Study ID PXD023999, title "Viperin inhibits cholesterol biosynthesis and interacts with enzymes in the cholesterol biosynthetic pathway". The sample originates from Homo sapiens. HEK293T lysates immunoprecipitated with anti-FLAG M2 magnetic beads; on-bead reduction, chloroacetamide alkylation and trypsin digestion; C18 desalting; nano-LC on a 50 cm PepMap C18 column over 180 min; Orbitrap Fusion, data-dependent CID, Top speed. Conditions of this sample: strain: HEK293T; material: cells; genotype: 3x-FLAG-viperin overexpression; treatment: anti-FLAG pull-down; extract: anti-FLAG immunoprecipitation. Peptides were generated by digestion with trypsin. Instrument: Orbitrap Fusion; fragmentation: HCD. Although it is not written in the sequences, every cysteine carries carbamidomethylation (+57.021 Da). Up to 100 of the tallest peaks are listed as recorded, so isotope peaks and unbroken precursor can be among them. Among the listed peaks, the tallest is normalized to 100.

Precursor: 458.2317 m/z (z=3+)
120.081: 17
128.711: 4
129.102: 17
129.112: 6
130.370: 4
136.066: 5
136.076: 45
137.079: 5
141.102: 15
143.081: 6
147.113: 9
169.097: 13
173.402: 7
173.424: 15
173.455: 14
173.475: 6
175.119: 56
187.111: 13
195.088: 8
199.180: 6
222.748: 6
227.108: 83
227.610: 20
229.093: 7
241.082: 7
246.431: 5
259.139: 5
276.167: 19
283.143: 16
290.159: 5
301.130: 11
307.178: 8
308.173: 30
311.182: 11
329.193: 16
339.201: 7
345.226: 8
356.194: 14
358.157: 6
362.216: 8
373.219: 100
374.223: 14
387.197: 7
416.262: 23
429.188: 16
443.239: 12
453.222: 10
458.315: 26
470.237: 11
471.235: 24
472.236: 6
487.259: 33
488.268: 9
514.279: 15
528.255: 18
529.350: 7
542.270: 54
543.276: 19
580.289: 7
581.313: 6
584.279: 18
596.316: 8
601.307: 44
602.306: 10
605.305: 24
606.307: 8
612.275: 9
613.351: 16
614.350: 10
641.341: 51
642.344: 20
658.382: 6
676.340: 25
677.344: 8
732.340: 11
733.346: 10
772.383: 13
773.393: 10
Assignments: 373.219 y(3), 175.119 y(1), 542.270 b(5), 641.341 b(6), 136.076 immonium Y, 601.307 y(5), 487.259 y(4), 308.173 b(3), 471.235 b(4), 642.344 b(6) M+1, 276.167 y(2), 543.276 b(5) M+1, 584.279 y(5)-NH3, 429.188 internal GHYA, 514.279 a(5), 356.194 y(3)-NH3, 374.223 y(3) M+1, 772.383 b(7), 187.111 y(3)^2, 443.239 a(4), 732.340 y(6), 470.237 y(4)-NH3, 301.130 internal HY, 773.393 b(7) M+1, 733.346 y(6) M+1, 602.306 y(5) M+1, 453.222 b(4)-H2O, 195.088 internal GH, 229.093 internal NN, 472.236 b(4) M+1, 358.157 y(6)-NH3^2, 129.112 immonium R, 137.079 immonium Y M+1, 259.139 y(2)-NH3, 290.159 b(3)-H2O
Rank 1: LGHYAVMNNPTR
Confidence in the match: 99%
Modified residues: none; Molecular formula: C59H93N19O17S; Matched intensity: 57%; Bond coverage: 9 of 11; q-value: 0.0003; Organism: Homo sapiens; Measured neutral mass: 1371.673 Da; Peptide ends: one end was not made by the enzyme; Residues whose order the peaks leave open: L1-H3